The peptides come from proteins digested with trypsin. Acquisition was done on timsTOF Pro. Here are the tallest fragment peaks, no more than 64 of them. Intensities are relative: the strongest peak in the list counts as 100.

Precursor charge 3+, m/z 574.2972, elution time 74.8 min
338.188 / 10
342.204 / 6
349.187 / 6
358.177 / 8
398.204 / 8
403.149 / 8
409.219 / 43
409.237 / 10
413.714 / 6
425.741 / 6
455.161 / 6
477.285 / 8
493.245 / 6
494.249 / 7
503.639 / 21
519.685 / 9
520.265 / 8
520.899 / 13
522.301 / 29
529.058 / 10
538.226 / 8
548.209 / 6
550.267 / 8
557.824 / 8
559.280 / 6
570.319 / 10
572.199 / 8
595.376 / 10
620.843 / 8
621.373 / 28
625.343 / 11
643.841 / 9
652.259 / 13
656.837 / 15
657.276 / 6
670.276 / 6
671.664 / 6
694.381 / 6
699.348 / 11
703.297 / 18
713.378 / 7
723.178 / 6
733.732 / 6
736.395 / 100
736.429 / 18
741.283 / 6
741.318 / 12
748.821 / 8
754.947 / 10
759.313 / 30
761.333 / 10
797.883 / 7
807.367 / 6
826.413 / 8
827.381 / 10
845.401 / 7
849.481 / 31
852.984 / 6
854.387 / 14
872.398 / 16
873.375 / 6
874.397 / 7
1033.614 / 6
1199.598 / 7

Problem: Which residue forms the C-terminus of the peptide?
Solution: Arginine (R).

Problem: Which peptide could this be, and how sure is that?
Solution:
* GLGTDEDAIIN(deam)VLAYR	confident

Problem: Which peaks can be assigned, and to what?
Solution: 338.188 y2, 342.204 IIN(deam) internal, 403.149 GTDE internal, 409.219 y3, 522.301 y4, 621.373 y5, 670.276 b7-H2O, 736.395 y6, 741.318 b8-H2O, 759.313 b8, 849.481 y7, 854.387 b9-H2O, 872.398 b9, 1033.614 y9, 1199.598 b12